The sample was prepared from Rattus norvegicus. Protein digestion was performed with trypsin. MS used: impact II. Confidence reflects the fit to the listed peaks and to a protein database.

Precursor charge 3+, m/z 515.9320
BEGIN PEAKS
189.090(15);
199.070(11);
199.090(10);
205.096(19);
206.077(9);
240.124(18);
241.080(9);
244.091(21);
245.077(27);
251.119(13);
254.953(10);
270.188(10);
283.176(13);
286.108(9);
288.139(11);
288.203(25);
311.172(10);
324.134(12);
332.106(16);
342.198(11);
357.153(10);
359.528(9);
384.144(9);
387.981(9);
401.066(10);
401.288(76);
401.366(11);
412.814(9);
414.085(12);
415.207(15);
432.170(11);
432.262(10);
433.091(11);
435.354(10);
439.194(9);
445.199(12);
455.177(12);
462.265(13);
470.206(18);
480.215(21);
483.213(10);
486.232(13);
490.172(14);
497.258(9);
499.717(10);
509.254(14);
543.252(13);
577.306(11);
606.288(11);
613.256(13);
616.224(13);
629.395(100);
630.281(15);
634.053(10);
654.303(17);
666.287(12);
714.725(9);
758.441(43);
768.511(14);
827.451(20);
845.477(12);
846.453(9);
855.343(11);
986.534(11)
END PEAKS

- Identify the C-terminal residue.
  Arginine, written R.

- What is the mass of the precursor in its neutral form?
  Neutral mass: 1544.774 Da; formula: (m/z − 1.00728) × 3.

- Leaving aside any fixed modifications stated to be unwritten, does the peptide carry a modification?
  No.

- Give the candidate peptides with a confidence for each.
  ENLWSASEDLLLR (99%)

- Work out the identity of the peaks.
  244.091 [b2] | 288.203 [y2] | 332.106 [internal-SED] | 401.288 [y3] | 543.252 [b4] | 613.256 [b5-NH3] | 629.395 [y5] | 630.281 [b5] | 758.441 [y6] | 827.451 [y7-H2O] | 845.477 [y7] | 986.534 [y9-NH3]

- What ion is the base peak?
  The signal at m/z 629.395 is annotated y5: the last 5 residues (DLLLR), charge 1+.

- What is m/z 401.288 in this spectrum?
  m/z 401.288, ion y3, the last 3 residues (LLR), charge 1+.

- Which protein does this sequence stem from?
  IQ motif containing GTPase activating protein 2 (Iqgap2, A0A8I6AM38), residues 654 to 666.